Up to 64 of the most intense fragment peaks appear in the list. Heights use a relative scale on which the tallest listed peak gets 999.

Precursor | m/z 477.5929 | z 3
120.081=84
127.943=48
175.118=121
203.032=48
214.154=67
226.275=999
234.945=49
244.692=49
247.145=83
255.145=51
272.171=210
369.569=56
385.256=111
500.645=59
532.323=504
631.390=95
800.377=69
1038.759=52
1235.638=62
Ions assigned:
175.12: y1 +R
272.17: y2 +P
385.26: y3 +I
532.32: y4 +F
631.39: y5 +V
800.38: b8
255.15: y2-NH3
214.15: a2
247.15: int VF
120.08: F immonium
Proposed sequence: QIAIDSGDVFIPR - 90%
Modifications: none; Chemical formula: C64H103N17O20; Precursor mass error: +0.2 ppm; Matched intensity: 49%; Bond coverage: 5 of 12; Species: Chlamydomonas reinhardtii; Residues whose order the peaks leave open: Q1-D8

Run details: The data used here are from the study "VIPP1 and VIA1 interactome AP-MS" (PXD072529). The study's record names Synechocystis sp. PCC 6803 and Chlamydomonas reinhardtii. Recorded for this sample: extract: co-immunoprecipitation eluate, in-gel trypsin digest. The digest was prepared with trypsin. Dissociation method: HCD.